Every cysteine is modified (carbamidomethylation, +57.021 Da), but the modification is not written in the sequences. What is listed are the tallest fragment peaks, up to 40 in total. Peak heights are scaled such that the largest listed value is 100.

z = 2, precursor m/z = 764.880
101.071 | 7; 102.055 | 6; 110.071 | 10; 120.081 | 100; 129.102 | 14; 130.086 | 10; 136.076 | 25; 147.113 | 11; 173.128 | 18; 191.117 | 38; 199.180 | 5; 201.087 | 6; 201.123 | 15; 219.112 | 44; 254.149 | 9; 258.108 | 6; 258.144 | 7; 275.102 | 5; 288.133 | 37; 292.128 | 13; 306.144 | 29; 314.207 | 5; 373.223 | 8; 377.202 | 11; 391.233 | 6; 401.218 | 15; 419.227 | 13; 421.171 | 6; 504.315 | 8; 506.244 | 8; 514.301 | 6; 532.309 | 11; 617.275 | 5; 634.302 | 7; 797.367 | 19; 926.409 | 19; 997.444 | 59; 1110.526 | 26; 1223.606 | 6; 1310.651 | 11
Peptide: FASLIAEYQETEK (99%)
Theoretical neutral mass: 1527.7457 Da; Intensity explained: 94%; Bonds covered: 10 of 12; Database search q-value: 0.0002
Explained peaks:
Q immonium 101.071
E immonium 102.055
F immonium 120.081
y1-H2O 129.102
y1-NH3 130.086
Y immonium 136.076
y1 147.113
internal SL-CO 173.128
a2 191.117
internal AE 201.087
internal SL 201.123
b2 219.112
internal QE 258.108
y2-H2O 258.144
b3-H2O 288.133
internal YQ 292.128
b3 306.144
internal SLI 314.207
y3 377.202
a4 391.233
b4-H2O 401.218
b4 419.227
internal EYQ 421.171
a5 504.315
y4 506.244
b5-H2O 514.301
b5 532.309
y5-NH3 617.275
y5 634.302
y6 797.367
y7 926.409
y8 997.444
y9 1110.526
y10 1223.606
y11 1310.651

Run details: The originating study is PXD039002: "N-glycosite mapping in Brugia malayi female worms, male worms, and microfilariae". Species: Brugia malayi. Sample details: material: whole worms; time: adult male; treatment: PNGase F deglycosylation in 18O water; extract: total tryptic peptides (no enrichment). Enzymatic digestion was performed using trypsin. Data acquired on Q Exactive.